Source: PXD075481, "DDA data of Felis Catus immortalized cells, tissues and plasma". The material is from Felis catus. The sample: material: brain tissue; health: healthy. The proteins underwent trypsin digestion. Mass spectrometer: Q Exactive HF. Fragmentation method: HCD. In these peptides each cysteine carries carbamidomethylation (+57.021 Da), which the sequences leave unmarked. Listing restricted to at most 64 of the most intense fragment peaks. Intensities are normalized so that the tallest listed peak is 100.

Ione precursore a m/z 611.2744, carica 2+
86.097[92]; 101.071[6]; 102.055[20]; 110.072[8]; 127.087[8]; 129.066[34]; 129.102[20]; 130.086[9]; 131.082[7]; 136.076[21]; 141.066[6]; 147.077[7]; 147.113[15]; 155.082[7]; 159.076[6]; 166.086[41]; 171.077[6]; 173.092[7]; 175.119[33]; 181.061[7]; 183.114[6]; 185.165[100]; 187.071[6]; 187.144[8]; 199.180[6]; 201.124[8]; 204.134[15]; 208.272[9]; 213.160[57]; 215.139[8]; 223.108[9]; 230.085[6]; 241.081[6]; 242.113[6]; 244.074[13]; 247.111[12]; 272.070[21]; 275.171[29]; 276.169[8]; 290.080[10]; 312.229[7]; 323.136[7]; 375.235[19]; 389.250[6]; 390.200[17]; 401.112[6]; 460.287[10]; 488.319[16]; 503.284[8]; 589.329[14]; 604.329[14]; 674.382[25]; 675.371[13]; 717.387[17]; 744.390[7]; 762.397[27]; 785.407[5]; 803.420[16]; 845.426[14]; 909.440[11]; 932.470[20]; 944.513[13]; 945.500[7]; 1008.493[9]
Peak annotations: 86.097 immonium L/I | 102.055 a1 | 175.119 y1 | 272.070 b2-H2O | 290.080 b2 | 375.235 y3 | 401.112 b3-H2O | 488.319 y4 | 674.382 y6 | 803.420 y7 | 932.470 y8
Proposed sequence: ECEEGEISIR 99%
Elemental formula: C48H80N14O21S
Protein match: Utrophin (UTRN, A0ABI7X2K6)
Location: 279-288
Measured neutral mass: 1220.534 Da
Probable second peptide in the scan: VIVM[Oxidation]SATLDAGK (2+, m/z 610.83): 147.113 y1 | 204.134 y2 | 213.160 b2 | 275.171 y3 | 312.229 b3 | 390.200 y4 | 503.284 y5 | 604.329 y6 | 675.371 y7 | 762.397 y8 | 909.440 y9